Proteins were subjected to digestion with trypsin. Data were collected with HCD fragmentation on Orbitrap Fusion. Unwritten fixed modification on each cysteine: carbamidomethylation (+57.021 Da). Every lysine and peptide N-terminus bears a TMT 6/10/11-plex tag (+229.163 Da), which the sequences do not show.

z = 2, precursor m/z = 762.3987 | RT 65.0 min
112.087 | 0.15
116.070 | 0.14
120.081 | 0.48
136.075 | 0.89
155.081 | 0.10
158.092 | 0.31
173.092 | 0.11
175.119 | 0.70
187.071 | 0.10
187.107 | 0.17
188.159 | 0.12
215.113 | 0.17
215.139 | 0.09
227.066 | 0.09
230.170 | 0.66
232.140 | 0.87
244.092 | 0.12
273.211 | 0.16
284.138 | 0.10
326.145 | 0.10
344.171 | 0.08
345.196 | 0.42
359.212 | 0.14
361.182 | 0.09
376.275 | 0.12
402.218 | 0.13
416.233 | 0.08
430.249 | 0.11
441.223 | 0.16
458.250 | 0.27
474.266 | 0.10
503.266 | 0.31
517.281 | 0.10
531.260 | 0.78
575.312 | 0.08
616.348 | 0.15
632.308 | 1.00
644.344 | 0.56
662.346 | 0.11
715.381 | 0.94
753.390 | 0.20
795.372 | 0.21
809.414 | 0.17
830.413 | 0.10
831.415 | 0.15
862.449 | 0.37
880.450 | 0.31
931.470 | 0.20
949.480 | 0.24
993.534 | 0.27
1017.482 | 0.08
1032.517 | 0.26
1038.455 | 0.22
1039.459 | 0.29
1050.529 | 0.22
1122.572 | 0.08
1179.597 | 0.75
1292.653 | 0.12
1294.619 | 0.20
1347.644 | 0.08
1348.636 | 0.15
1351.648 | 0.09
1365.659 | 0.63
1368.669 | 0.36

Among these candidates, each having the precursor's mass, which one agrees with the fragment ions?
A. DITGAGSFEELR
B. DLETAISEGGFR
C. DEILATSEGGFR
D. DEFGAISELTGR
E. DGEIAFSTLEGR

E, that is, DGEIAFSTLEGR.

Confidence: 99%
Matched peaks: imm(R-NH3) at 112.087; imm(F) at 120.081; y(1)-NH3 at 158.092; y(1) at 175.119; int(GE) at 187.071; y(2)-NH3 at 215.113; int(TL) at 215.139; intact tag at 230.170; y(2) at 232.140; b(1) at 345.196; y(3) at 361.182; b(2) at 402.218; y(4) at 474.266; a(3) at 503.266; b(3) at 531.260; y(5) at 575.312; a(4) at 616.348; b(4) at 644.344; y(6) at 662.346; b(5) at 715.381; p-H2O^2 at 753.390; y(7) at 809.414; b(6) at 862.449; y(8) at 880.450; b(7)-H2O at 931.470; b(7) at 949.480; y(9) at 993.534; b(8)-H2O at 1032.517; b(8) at 1050.529; y(10) at 1122.572; y(11) at 1179.597; b(10) at 1292.653